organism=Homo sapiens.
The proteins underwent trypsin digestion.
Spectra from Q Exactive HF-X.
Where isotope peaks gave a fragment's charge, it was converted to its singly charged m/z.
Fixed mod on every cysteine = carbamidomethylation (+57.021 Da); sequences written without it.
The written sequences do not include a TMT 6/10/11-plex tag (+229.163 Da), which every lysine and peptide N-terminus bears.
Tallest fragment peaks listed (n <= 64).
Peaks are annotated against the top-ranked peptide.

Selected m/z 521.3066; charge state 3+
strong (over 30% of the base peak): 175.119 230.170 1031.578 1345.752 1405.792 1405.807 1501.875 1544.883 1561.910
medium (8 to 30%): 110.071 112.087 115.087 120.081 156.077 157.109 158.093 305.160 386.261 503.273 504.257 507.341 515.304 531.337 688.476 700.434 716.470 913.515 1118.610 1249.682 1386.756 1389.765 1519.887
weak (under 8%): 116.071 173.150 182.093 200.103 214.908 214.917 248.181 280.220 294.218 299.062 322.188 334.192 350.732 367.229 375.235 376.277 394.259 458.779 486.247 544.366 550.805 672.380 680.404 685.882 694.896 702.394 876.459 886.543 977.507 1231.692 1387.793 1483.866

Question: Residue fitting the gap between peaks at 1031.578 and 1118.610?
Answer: The residue mass of serine (S) is 87.032, which matches the gap of 87.032.

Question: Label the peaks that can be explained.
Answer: 175.119 = y1 | 531.337 = y4 | 294.218 = b1++ | 716.470 = b2 | 394.259 = b3++ | 458.779 = b4++ | 1031.578 = b5 | 1118.610 = b6 | 1231.692 = b7 | 1387.793 = b8 | 157.109 = y1-H2O | 158.093 = y1-NH3 | 550.805 = b6-H2O++ | 685.882 = b8-NH3++ | 688.476 = a2 | 515.304 = precursor-H2O+++ | 1561.910 = precursor | 112.087 = imm R-NH3 | 230.170 = cleaved tag

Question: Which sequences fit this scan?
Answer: KEAEDSLRR
Confidence in the match: 0.99
Other possibilities: none in contention

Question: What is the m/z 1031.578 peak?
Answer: m/z 1031.578 is labelled b5, which refers to the first 5 residues (KEAED), charge 1+.

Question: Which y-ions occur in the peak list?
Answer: y1 and y4.

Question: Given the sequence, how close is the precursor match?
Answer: Error -0.6 ppm vs. calculated m/z 521.3069.